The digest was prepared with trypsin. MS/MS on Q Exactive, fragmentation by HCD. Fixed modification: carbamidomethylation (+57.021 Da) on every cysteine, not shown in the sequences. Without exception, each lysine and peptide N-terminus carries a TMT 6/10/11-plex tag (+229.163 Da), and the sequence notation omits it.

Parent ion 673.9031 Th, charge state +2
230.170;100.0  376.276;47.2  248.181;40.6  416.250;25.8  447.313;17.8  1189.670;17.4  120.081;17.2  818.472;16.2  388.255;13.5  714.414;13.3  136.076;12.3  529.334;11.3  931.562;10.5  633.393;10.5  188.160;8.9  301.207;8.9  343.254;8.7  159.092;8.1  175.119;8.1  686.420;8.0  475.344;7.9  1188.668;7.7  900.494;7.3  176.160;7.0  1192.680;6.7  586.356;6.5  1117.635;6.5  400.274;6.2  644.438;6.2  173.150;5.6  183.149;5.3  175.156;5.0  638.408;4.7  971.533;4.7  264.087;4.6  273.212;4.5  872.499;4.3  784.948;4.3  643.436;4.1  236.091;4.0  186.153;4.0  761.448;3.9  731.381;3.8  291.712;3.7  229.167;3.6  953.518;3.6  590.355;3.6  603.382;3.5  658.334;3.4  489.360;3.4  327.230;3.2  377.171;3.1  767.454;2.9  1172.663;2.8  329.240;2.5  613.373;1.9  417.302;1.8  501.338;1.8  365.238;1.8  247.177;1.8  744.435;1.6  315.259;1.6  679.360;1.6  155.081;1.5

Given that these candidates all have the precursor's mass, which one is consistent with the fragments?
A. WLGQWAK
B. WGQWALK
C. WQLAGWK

A

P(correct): 99%
Identified fragments: 159.092 (Imm-W); 230.170 (intact tag); 376.276 (y1); 388.255 (a1); 416.250 (b1); 447.313 (y2); 501.338 (a2); 529.334 (b2); 586.356 (b3); 633.393 (y3); 686.420 (a4); 714.414 (b4); 761.448 (y4); 818.472 (y5); 872.499 (a5); 900.494 (b5); 931.562 (y6); 953.518 (b6-H2O); 971.533 (b6)